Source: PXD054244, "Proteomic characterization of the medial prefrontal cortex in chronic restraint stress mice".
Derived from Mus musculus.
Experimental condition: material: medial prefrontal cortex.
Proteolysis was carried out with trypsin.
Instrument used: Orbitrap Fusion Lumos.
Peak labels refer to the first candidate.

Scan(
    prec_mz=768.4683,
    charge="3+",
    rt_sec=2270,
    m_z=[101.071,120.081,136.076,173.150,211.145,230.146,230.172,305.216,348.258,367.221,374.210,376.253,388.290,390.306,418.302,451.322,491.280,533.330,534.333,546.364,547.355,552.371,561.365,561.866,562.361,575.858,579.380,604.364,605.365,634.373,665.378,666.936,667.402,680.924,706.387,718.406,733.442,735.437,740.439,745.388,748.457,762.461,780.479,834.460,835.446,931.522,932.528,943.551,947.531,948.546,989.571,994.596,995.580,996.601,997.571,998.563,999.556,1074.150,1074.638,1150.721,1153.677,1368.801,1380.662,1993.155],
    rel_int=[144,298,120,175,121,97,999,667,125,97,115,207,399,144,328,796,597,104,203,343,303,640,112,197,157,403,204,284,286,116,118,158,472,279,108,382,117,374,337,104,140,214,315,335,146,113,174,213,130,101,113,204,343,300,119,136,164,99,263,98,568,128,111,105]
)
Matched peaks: 451.322 (y1), 552.371 (y2), 667.402 (y3), 780.479 (y4), 943.551 (y5), 1153.677 (y7), 376.253 (b1), 491.280 (b2), 604.364 (b3), 718.406 (b4), 1150.721 (b5), 575.858 (b5^2), 680.924 (b7^2), 762.461 (b8^2), 348.258 (a1), 374.210 (int PLY), 136.076 (Imm-Y), 305.216 (whole tag)
Proposed peptide: (+304.21)-ADLNK(+304.21)PLYIDTK(+304.21)
Assignment confidence: very high, 99%
Modified residues: a TMTpro tag on the N-terminus, a TMTpro tag on K5 and a TMTpro tag on K12
Theoretical neutral mass: 2302.3718 Da
Mass error: +4.9 ppm
Explained intensity: 41%
Bonds covered: 10 of 11
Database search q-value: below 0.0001
Protein's organism: Mus musculus
Neutral mass: 2302.383 Da